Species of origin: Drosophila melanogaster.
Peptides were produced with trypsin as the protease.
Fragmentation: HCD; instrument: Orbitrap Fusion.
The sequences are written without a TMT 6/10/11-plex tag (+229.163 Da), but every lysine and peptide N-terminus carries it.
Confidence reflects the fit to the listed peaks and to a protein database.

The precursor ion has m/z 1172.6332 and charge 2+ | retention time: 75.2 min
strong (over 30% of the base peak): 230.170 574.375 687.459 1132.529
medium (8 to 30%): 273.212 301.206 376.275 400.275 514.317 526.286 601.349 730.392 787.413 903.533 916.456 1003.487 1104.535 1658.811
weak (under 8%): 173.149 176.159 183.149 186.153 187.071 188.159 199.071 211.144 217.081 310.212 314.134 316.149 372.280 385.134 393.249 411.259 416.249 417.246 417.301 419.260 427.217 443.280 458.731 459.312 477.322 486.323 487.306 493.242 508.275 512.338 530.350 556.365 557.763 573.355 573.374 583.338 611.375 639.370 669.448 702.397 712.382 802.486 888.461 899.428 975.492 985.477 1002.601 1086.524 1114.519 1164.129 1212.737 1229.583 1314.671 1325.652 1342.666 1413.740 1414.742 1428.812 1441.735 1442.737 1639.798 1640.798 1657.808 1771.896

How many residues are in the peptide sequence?
18 residues long.

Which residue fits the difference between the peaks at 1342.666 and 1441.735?
The gap comes to 99.069. The residue that fits is valine (V), residue mass 99.068.

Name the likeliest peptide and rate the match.
1. AVNSEGESEPLVTDIPTK | confident

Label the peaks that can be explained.
183.149 = int PL-28, 187.071 = int EG, 199.071 = int SE-18, 211.144 = int PL, 217.081 = int SE, 230.170 = intact tag, 273.212 = a1, 301.206 = b1, 310.212 = int PLV, 314.134 = int SEP, 316.149 = int VTD, 372.280 = a2, 376.275 = y1, 400.275 = b2, 411.259 = int PLVT, 427.217 = int SEPL, 459.312 = y2-18, 477.322 = y2, 486.323 = a3, 514.317 = b3, 526.286 = int PLVTD, 556.365 = y3-18, 573.355 = a4, 574.375 = y3, 583.338 = b4-18, 601.349 = b4, 639.370 = int PLVTDI, 669.448 = y4-18, 687.459 = y4, 702.397 = a5, 712.382 = b5-18, 730.392 = b5, 787.413 = b6, 802.486 = y5, 888.461 = a7, 899.428 = b7-17, 903.533 = y6, 916.456 = b7, 975.492 = a8, 985.477 = b8-18, 1002.601 = y7, 1003.487 = b8, 1104.535 = a9, 1114.519 = b9-18, 1132.529 = b9, 1164.129 = precursor-17^2, 1212.737 = y9, 1229.583 = b10, 1314.671 = a11, 1342.666 = b11, 1413.740 = a12, 1414.742 = a12 isotope, 1428.812 = y11, 1441.735 = b12, 1442.737 = b12 isotope, 1639.798 = b14-18, 1640.798 = b14-18 isotope, 1657.808 = b14, 1658.811 = b14 isotope

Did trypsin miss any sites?
No.

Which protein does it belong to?
Bent, isoform F (bt, D1YSG0), residues 3964 to 3981.

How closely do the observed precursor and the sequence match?
The mass error is -2.4 ppm, as the calculated m/z is 1172.6360.